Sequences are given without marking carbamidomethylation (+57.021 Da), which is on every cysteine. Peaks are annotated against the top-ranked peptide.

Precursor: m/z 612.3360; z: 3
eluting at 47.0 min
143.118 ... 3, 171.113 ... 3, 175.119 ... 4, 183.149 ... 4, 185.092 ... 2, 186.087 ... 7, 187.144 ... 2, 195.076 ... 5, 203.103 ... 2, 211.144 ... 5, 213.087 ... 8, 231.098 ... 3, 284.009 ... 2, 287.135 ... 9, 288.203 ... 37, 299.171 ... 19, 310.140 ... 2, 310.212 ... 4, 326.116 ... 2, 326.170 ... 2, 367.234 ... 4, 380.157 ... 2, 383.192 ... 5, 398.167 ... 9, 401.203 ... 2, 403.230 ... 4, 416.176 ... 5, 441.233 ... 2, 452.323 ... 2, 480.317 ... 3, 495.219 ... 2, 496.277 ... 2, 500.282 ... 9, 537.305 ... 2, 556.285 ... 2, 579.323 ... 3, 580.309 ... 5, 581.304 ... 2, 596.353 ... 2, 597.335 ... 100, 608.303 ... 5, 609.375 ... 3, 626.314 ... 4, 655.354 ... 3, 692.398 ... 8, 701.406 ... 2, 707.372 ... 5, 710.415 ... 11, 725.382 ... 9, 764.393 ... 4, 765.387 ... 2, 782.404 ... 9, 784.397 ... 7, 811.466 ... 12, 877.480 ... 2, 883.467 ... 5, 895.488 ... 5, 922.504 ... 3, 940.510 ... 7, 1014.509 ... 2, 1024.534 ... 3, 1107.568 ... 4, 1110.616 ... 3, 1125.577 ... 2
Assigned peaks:
- 175.12: y1 +R
- 288.20: y2 +L
- 403.23: y3 +D
- 500.28: y4 +P
- 597.34: y5 +P
- 299.17: y5²⁺
- 710.42: y6 +L
- 811.47: y7 +T
- 940.51: y8 +E
- 1110.62: y10 +GI
- 231.10: b2 +ET
- 416.18: b4 +GQ
- 626.31: b6 +PL
- 725.38: b7 +V
- 782.40: b8 +G
- 895.49: b9 +I
- 1024.53: b10 +E
- 1125.58: b11 +T
- 579.32: y5-H2O
- 580.31: y5-NH3
- 922.50: y8-H2O
- 701.41: y13-H2O²⁺
- 213.09: b2-H2O
- 398.17: b4-H2O
- 495.22: b5-H2O
- 608.30: b6-H2O
- 707.37: b7-H2O
- 764.39: b8-H2O
- 877.48: b9-H2O
- 1107.57: b11-H2O
- 203.10: a2
- 143.12: internal GI-CO
- 171.11: internal GI
- 183.15: internal PL-CO
- 186.09: internal GQ
- 211.14: internal PL
- 287.14: internal TGQ
- 310.14: internal PPD
- 310.21: internal PLV
- 326.17: internal PDL
- 367.23: internal PLVG
- 401.20: internal GIET
- 441.23: internal ETLP
- 480.32: internal PLVGI
Likeliest peptide: ETGQPLVGIETLPPDLR
Estimated confidence: 99%
Mass error: +1.4 ppm; Matched intensity: 85%; Cleavages seen: 13 of 16; Precursor neutral mass: 1833.986 Da; Order taken from the database: E1-T2, G3-Q4, P5-L6
Probably co-isolated: NPMVELFYGR [z=2] - y5 655.35, y6 784.40, y7 883.47, y8 1014.51

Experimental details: Species sampled: Homo sapiens. The proteins had been digested by trypsin. The spectra were recorded with HCD fragmentation.